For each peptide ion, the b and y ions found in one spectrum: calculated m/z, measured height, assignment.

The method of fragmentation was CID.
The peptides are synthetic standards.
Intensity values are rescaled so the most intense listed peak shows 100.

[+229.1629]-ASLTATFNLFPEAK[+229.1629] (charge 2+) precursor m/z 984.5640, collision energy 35
301.207	3	b1
376.276	11	y1
388.239	8	b2
447.313	24	y2
501.323	13	b3
576.355	3	y3
602.371	15	b4
673.408	100	y4
774.456	13	b6
820.477	33	y5
921.524	10	b7
933.561	11	y6
1035.567	24	b8
1047.604	14	y7
1148.651	38	b9
1194.672	12	y8
1295.720	65	y9
1366.757	11	y10
1392.772	1	b11
1467.804	11	y11
1521.815	11	b12
1580.889	2	y12
1592.852	5	b13
1667.921	2	y13

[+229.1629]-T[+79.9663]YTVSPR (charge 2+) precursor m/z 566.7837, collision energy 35
175.119	19	y1
272.172	44	y2
359.204	100	y3
411.184	41	b1
458.272	30	y4
559.320	19	y5
574.248	3	b2
675.295	5	b3
722.383	88	y6
774.364	27	b4
861.396	21	b5
958.448	4	b6

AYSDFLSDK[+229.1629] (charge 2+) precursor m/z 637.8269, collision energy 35
235.108	3	b2
322.140	3	b3
376.276	20	y1
419.747	4	y5++
437.167	7	b4
477.261	1	y6++
491.303	33	y2
520.777	9	y7++
578.335	100	y3
584.235	29	b5
602.308	13	y8++
691.419	40	y4
697.319	33	b6
784.351	20	b7
838.487	13	y5
899.378	8	b8
953.514	5	y6
1040.546	8	y7

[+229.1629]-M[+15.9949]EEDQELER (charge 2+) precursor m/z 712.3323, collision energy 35
377.206	3	b1
417.246	19	y3
506.248	7	b2
546.288	2	y4
635.291	9	b3
674.347	100	y5
750.318	65	b4
789.374	10	y6
878.376	4	b5
918.416	12	y7
1007.419	19	b6
1047.459	9	y8
1120.503	6	b7
1249.546	16	b8

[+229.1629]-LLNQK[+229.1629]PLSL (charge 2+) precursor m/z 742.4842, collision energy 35
343.254	24	b1
429.271	7	y4
456.338	18	b2
457.797	3	y6++
514.819	30	y7++
528.352	100	b5++
570.381	15	b3
571.361	4	y8++
576.879	7	b6++
633.421	76	b7++
676.937	43	b8++
698.440	16	b4
786.529	20	y5
914.587	10	y6
1028.630	30	y7
1055.698	24	b5
1141.714	27	y8
1152.750	2	b6

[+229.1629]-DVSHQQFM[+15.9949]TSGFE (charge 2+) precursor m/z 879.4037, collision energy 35
295.129	2	y2
345.197	14	b1
439.182	4	y4
444.266	10	b2
462.740	24	b6++
531.298	16	b3
536.275	34	b7++
540.230	12	y5
609.792	58	b8++
660.316	16	b9++
668.357	44	b4
687.265	12	y6
703.832	20	b10++
732.343	56	b11++
796.415	60	b5
805.877	100	b12++
834.334	12	y7
924.474	56	b6
962.392	8	y8
1071.542	48	b7
1090.451	8	y9
1218.578	22	b8
1227.510	6	y10
1314.542	4	y11
1319.625	2	b9
1413.610	6	y12

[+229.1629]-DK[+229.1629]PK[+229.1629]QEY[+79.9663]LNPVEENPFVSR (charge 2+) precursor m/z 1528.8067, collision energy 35
587.299	2	y10++
605.341	13	y5
700.862	8	y12++
702.455	20	b2
719.383	17	y6
799.508	1	b3
848.426	16	y7
942.515	3	b9++
950.927	2	y15++
977.469	9	y8
1040.576	2	b11++
1105.097	2	b12++
1129.556	9	y16++
1156.766	19	b4
1169.619	2	b13++
1173.590	35	y10
1178.083	6	y17++
1226.640	5	b14++
1284.824	25	b5
1287.633	13	y11
1348.701	7	b16++
1356.712	100	y18++
1398.235	8	b17++
1400.717	58	y12
1413.867	21	b6
1643.746	9	y13
1656.896	4	b7
1769.981	3	b8
1772.789	2	y14
1884.024	19	b9

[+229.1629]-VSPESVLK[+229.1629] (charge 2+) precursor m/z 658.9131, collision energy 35
329.239	58	b1
376.276	46	y1
416.271	61	b2
451.281	2	y6++
489.360	37	y2
494.797	3	y7++
513.323	1	b3
588.428	13	y3
642.366	30	b4
675.460	39	y4
729.398	12	b5
804.503	7	y5
828.466	21	b6
901.556	96	y6
941.551	26	b7
988.588	100	y7